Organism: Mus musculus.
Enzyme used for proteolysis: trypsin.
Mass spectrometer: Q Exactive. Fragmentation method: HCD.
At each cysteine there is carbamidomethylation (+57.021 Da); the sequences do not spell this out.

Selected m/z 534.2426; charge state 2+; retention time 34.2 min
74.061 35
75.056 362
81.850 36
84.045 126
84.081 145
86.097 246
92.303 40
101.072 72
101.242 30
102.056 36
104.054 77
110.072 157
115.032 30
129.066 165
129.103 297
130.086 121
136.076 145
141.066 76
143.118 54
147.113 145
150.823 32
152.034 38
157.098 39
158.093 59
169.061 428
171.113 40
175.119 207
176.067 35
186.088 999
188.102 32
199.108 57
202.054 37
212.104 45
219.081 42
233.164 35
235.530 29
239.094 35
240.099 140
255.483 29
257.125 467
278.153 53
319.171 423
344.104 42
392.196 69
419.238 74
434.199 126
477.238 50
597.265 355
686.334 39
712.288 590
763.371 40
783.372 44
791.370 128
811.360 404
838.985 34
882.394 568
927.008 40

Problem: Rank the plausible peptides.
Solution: GQAVDYDGSR
Confidence: high, 99%

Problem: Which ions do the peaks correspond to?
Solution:
y1+ +R: 175.119
y3+ +GS: 319.171
y4+ +D: 434.199
y5+ +Y: 597.265
y6+ +D: 712.288
y7+ +V: 811.360
y8+ +A: 882.394
b2+ +GQ: 186.088
b3+ +A: 257.125
b2-NH3+: 169.061
b3-NH3+: 240.099
a2+: 158.093
AV-CO internal: 143.118
AV internal: 171.113
imm. Q-NH3: 84.045
imm. Q: 101.072
imm. Y: 136.076